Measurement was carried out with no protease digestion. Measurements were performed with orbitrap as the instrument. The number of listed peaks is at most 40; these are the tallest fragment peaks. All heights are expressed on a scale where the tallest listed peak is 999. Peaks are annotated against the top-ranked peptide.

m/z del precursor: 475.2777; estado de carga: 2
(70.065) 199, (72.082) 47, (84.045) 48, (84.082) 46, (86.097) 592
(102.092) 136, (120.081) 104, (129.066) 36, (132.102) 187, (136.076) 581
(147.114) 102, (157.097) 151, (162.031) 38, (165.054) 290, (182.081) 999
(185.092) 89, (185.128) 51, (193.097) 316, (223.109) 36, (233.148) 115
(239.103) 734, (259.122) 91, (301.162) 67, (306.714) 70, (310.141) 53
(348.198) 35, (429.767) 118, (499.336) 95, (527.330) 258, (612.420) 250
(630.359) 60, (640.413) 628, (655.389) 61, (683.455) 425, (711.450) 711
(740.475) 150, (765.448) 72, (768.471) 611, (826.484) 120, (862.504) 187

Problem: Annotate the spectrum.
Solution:
  182.081 y1 +Y
  239.103 y2 +G
  310.141 y3 +A
  301.162 b3 +SGR
  527.330 b5 +LL
  640.413 b6 +L
  711.450 b7 +A
  768.471 b8 +G
  499.336 a5
  612.420 a6
  683.455 a7
  740.475 a8
  129.066 internal AG
  185.128 internal LA
  86.097 immonium L/I
  136.076 immonium Y

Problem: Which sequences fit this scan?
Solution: SGRLLLAGY
How sure: 99%

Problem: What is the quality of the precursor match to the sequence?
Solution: Theory gives m/z 475.2769; the error is then +1.7 ppm.

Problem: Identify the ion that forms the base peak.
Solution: The m/z 182.081 peak is y1, meaning the last residue (Y), charge 1+.

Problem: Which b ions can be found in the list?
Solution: b3, b5, b6, b7 and b8.